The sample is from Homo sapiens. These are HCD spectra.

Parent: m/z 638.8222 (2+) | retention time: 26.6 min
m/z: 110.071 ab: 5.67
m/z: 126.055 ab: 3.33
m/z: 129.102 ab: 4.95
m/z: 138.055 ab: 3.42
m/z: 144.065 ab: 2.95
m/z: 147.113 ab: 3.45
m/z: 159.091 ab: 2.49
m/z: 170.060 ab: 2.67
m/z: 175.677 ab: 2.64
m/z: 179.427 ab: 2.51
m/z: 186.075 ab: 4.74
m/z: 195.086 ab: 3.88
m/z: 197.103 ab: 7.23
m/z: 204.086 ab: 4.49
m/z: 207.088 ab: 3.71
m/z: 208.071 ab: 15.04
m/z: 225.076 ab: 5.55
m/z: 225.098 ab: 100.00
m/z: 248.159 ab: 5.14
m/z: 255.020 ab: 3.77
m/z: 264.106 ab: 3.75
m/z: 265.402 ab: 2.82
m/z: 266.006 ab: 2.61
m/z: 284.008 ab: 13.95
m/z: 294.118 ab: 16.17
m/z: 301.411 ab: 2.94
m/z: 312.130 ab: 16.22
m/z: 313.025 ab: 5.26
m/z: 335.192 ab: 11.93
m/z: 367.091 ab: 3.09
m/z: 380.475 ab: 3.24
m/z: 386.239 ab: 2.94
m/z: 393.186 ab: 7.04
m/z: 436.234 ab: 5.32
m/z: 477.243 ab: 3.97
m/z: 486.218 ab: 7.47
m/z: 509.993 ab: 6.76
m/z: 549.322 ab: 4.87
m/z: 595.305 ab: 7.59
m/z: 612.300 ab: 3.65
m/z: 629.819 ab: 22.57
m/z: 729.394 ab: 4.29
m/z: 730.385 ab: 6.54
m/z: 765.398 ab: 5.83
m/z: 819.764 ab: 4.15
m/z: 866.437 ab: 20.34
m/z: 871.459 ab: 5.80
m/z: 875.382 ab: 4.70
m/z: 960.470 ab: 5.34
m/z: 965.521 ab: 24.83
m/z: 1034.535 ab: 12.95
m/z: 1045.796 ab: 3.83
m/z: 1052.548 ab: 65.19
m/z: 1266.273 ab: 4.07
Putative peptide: SHSVTTDLTSTK - confident, 99%
Chemical formula: C52H89N15O22 | Theoretical neutral mass: 1275.6307 Da | Matched intensity: 69% | Backbone bonds with an ion: 10 of 11 | From protein: Podocalyxin (PODXL, O00592) | Protein positions: 163-174 | Protein's organism: Homo sapiens | Precursor neutral mass: 1275.630 Da | Order not fixed by the main ion series: T6-D7
Assigned peaks:
m/z: 110.071 ab: 5.67 annotation: immonium H
m/z: 126.055 ab: 3.33 annotation: n/a
m/z: 129.102 ab: 4.95 annotation: y1-H2O
m/z: 138.055 ab: 3.42 annotation: n/a
m/z: 144.065 ab: 2.95 annotation: n/a
m/z: 147.113 ab: 3.45 annotation: y1
m/z: 159.091 ab: 2.49 annotation: n/a
m/z: 170.060 ab: 2.67 annotation: n/a
m/z: 175.677 ab: 2.64 annotation: n/a
m/z: 179.427 ab: 2.51 annotation: n/a
m/z: 186.075 ab: 4.74 annotation: n/a
m/z: 195.086 ab: 3.88 annotation: n/a
m/z: 197.103 ab: 7.23 annotation: a2
m/z: 204.086 ab: 4.49 annotation: n/a
m/z: 207.088 ab: 3.71 annotation: b2-H2O
m/z: 208.071 ab: 15.04 annotation: n/a
m/z: 225.076 ab: 5.55 annotation: n/a
m/z: 225.098 ab: 100.00 annotation: b2
m/z: 248.159 ab: 5.14 annotation: y2
m/z: 255.020 ab: 3.77 annotation: n/a
m/z: 264.106 ab: 3.75 annotation: n/a
m/z: 265.402 ab: 2.82 annotation: n/a
m/z: 266.006 ab: 2.61 annotation: n/a
m/z: 284.008 ab: 13.95 annotation: n/a
m/z: 294.118 ab: 16.17 annotation: b3-H2O
m/z: 301.411 ab: 2.94 annotation: n/a
m/z: 312.130 ab: 16.22 annotation: b3
m/z: 313.025 ab: 5.26 annotation: n/a
m/z: 335.192 ab: 11.93 annotation: y3
m/z: 367.091 ab: 3.09 annotation: n/a
m/z: 380.475 ab: 3.24 annotation: n/a
m/z: 386.239 ab: 2.94 annotation: n/a
m/z: 393.186 ab: 7.04 annotation: b4-H2O
m/z: 436.234 ab: 5.32 annotation: y4
m/z: 477.243 ab: 3.97 annotation: n/a
m/z: 486.218 ab: 7.47 annotation: n/a
m/z: 509.993 ab: 6.76 annotation: n/a
m/z: 549.322 ab: 4.87 annotation: y5
m/z: 595.305 ab: 7.59 annotation: y11++
m/z: 612.300 ab: 3.65 annotation: n/a
m/z: 629.819 ab: 22.57 annotation: precursor-H2O++
m/z: 729.394 ab: 4.29 annotation: n/a
m/z: 730.385 ab: 6.54 annotation: n/a
m/z: 765.398 ab: 5.83 annotation: y7
m/z: 819.764 ab: 4.15 annotation: n/a
m/z: 866.437 ab: 20.34 annotation: y8
m/z: 871.459 ab: 5.80 annotation: n/a
m/z: 875.382 ab: 4.70 annotation: n/a
m/z: 960.470 ab: 5.34 annotation: n/a
m/z: 965.521 ab: 24.83 annotation: y9
m/z: 1034.535 ab: 12.95 annotation: y10-H2O
m/z: 1045.796 ab: 3.83 annotation: n/a
m/z: 1052.548 ab: 65.19 annotation: y10
m/z: 1266.273 ab: 4.07 annotation: n/a